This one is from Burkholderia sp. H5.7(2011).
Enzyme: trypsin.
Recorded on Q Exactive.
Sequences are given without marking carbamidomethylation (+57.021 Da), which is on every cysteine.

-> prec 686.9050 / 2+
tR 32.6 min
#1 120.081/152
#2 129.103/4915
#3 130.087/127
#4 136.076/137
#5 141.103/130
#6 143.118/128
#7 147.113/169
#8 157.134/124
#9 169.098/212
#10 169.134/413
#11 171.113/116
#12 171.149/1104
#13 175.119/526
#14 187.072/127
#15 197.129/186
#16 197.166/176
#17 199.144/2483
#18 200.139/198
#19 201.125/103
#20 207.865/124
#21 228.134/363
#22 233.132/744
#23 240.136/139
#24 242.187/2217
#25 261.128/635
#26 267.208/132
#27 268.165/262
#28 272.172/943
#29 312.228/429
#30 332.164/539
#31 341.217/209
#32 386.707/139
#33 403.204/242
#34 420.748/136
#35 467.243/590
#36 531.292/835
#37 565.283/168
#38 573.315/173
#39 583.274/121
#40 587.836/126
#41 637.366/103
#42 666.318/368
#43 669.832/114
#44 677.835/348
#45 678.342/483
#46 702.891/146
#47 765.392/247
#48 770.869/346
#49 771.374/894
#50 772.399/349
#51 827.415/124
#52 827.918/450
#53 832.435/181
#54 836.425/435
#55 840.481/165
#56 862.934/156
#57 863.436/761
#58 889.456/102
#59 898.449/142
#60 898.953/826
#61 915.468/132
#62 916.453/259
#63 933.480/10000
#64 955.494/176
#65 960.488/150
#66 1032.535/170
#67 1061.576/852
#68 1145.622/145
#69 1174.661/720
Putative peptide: VVLKPAVTFGGER
Estimated confidence: 99%
Mods: none | Calculated mass: 1371.7874 Da | Error: +5.8 ppm | Matched intensity: 56% | Bond coverage: 8 of 12 | Observed mass: 1371.795 Da
Annotated peaks: y9 (933.48), b2 (199.14), internal-LK (242.19), a2 (171.15), y10 (1061.58), y10++ (531.29), y11 (1174.66), y9++ (467.24), y1 (175.12), y8 (836.43), b3 (312.23), y6 (666.32), internal-PAV (268.17), y9-NH3 (916.45), y7 (765.39), internal-PA (169.10), imm F (120.08), y9-H2O (915.47), internal-PA-CO (141.10), internal-AV-CO (143.12), internal-GE (187.07), y11++ (587.84), internal-AV (171.11), internal-VT (201.13), y12++ (637.37)